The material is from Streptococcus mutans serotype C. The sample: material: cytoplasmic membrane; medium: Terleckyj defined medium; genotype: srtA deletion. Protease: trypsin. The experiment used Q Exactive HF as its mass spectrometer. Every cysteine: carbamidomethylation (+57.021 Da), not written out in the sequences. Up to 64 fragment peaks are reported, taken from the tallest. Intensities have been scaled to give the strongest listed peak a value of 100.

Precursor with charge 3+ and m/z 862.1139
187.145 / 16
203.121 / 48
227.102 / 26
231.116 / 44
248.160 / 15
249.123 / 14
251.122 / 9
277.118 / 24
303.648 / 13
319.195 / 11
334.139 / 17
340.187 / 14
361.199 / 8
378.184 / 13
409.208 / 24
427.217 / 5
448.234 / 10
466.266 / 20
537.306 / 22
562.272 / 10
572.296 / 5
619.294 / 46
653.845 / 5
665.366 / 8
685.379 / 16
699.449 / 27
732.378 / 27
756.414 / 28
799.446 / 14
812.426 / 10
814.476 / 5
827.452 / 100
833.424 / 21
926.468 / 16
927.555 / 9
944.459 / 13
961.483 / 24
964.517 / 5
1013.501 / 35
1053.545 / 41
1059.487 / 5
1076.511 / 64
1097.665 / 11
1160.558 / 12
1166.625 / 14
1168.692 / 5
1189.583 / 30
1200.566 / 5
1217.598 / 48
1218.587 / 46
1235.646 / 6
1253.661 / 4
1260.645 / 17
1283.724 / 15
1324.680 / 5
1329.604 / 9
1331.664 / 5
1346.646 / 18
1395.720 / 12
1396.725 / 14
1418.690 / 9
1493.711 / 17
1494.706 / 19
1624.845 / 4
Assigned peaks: b7 at 827.452, y9 at 1076.511, y5 at 619.294, b9 at 1053.545, y10 at 1189.583, b6 at 756.414, y6 at 732.378, int(PE) at 227.102, y8 at 961.483, y7 at 833.424, y11 at 1260.645, b5 at 685.379, b10 at 1166.625, b13 13C at 1396.725, int(PEL) at 340.187, y8-NH3 at 944.459, b13 at 1395.720, y3 at 448.234, y4 at 562.272, b15^2+ at 812.426, y13 at 1418.690, y2 at 361.199, b11-H2O at 1235.646, b4 at 572.296, y12 at 1331.664, b12-H2O^2+ at 653.845, int(PELS) at 427.217, y9-NH3 at 1059.487, b11 at 1253.661
Best hit: RWTQIAAPELSAALDQTIGNSWR (prob. 99%)
Formula: C114H178N34O35 | Calculated mass: 2583.3194 Da | Explained intensity: 49% | Cleavages seen: 17 of 22 | Precursor neutral mass: 2583.320 Da